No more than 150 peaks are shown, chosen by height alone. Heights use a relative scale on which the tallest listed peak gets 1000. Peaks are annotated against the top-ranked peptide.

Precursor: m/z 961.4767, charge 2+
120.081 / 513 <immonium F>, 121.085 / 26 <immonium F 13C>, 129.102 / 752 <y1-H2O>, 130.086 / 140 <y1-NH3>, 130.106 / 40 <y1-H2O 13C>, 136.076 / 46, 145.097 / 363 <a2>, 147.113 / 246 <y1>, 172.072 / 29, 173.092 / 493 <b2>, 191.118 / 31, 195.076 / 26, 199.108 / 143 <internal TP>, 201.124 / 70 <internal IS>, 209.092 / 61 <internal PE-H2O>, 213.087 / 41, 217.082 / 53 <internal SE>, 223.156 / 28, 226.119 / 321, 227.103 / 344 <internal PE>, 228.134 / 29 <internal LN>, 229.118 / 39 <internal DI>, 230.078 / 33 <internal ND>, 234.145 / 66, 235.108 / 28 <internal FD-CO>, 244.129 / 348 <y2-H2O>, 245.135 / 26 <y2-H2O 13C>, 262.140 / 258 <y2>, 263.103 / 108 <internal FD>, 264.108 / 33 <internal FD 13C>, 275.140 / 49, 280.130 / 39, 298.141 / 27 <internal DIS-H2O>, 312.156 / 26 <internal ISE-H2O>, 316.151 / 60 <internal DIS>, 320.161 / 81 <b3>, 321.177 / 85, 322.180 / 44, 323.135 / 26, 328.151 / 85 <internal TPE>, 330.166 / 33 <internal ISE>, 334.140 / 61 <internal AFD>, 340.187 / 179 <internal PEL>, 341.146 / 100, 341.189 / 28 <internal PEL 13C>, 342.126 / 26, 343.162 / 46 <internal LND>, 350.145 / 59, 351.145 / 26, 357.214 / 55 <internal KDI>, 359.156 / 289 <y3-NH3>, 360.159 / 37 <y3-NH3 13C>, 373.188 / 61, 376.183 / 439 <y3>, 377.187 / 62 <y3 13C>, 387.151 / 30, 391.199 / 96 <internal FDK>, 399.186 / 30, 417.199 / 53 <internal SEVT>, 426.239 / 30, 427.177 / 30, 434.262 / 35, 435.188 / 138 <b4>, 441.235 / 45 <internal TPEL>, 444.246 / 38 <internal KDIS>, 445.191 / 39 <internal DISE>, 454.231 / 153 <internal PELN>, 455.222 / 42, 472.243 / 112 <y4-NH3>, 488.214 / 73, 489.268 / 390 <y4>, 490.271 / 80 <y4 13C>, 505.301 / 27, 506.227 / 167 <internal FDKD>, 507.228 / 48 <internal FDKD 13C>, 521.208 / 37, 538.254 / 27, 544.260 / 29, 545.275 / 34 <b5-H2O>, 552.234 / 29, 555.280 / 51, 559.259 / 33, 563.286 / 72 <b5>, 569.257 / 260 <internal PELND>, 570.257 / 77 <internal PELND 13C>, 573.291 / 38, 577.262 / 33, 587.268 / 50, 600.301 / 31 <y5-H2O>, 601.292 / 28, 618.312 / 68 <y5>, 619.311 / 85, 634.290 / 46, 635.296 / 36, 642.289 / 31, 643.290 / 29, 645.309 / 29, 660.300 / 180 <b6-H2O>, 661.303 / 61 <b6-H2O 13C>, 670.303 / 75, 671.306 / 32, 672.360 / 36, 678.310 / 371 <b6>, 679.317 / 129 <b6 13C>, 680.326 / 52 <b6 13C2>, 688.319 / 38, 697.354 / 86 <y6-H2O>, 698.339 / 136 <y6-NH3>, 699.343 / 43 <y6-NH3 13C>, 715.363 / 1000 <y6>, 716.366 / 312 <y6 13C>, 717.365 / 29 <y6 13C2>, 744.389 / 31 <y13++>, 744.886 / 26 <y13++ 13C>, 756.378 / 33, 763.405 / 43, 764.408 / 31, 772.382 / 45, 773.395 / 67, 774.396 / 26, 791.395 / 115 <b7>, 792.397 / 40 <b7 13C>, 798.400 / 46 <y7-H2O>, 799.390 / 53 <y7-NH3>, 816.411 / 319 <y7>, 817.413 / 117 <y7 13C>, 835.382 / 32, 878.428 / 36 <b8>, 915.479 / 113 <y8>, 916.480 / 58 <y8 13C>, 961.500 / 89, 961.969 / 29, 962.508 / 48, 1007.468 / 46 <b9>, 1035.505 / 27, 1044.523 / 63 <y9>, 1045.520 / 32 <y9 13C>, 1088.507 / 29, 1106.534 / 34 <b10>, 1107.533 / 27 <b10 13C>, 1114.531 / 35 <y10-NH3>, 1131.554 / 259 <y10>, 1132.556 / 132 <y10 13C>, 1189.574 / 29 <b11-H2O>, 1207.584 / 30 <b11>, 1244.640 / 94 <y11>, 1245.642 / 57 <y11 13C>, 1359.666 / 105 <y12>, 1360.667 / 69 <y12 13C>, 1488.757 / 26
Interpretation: TAFDKDISEVTPELNDK
Estimated confidence: secure
Explained intensity: 81%
Bonds covered: 15 of 16
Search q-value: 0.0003
Observed mass: 1920.939 Da
Order taken from the database: T1-A2

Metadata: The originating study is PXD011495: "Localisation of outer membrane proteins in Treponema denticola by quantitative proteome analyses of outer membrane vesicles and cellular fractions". Derived from Treponema denticola ATCC 35405. Sample details: strain: ATCC 35405. Protease used: trypsin. The instrument in this experiment was Q Exactive; ions were fragmented by HCD.